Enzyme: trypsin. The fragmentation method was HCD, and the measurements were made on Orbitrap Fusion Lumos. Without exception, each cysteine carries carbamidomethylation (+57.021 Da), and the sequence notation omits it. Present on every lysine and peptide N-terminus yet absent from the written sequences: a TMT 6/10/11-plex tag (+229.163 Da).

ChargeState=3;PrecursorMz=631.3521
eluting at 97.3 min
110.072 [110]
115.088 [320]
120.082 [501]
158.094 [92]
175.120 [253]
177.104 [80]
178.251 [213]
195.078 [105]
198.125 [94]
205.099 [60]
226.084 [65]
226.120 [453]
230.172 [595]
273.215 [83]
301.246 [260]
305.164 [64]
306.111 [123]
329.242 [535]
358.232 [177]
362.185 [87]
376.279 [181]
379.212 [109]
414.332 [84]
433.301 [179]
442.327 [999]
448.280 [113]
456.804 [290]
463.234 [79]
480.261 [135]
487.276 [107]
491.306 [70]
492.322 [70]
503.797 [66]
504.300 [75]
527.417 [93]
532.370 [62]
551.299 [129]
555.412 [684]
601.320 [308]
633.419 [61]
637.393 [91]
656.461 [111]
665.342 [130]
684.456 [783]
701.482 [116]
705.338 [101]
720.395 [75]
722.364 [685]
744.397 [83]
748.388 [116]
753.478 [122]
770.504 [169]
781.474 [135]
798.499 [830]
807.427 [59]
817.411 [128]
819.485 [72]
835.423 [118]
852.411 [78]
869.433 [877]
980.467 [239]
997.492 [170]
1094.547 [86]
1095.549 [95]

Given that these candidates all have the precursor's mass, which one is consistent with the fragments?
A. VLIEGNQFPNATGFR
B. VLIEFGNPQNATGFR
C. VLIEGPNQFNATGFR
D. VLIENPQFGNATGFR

VLIENPQFGNATGFR, choice D. The b and y ions that match come to 9 for A, 9 for B, 9 for C and 14 for D.

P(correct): 99%
Fragment ions:
  120.08 immonium F
  158.09 y1-NH3
  175.12 y1
  177.10 FG-CO internal
  198.13 PQ-CO internal
  205.10 FG internal
  226.12 PQ internal
  230.17 intact tag
  301.25 a1
  305.16 y2-NH3
  329.24 b1
  362.19 y3-NH3
  379.21 y3
  414.33 a2
  442.33 b2
  463.23 y4-NH3
  480.26 y4
  527.42 a3
  551.30 y5
  555.41 b3
  656.46 a4
  665.34 y6
  684.46 b4
  705.34 y7-NH3
  722.36 y7
  770.50 a5
  781.47 b5-NH3
  798.50 b5
  852.41 y8-NH3
  869.43 y8
  980.47 y9-NH3
  997.49 y9
  1094.55 y10
  1095.55 y10 M+1